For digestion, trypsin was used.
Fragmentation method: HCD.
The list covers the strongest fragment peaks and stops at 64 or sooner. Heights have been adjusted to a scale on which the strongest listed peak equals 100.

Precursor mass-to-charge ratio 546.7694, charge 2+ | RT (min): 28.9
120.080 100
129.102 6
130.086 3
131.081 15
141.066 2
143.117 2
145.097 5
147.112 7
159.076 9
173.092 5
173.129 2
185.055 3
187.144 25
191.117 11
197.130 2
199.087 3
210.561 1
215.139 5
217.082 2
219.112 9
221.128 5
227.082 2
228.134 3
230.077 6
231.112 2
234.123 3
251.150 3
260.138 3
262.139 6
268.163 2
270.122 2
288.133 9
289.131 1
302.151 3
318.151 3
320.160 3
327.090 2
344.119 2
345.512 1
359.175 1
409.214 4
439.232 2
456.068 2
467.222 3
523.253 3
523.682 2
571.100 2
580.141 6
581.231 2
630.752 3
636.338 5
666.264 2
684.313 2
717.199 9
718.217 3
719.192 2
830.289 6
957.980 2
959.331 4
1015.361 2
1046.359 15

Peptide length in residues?
Peptide length = 9 residues.

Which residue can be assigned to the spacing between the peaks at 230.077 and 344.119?
The distance between the peaks is 114.042, which fits the residue mass of asparagine (N), 114.043.

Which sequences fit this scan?
DNNIINFDK [99%]

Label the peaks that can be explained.
- 120.080: imm. F
- 129.102: y1-H2O
- 130.086: y1-NH3
- 147.112: y1
- 230.077: b2
- 262.139: y2
- 327.090: b3-NH3
- 344.119: b3
- 409.214: y3
- 523.253: y4
- 636.338: y5

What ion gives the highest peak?
m/z: 120.080 | Ion: imm. F | Description: the immonium ion of phenylalanine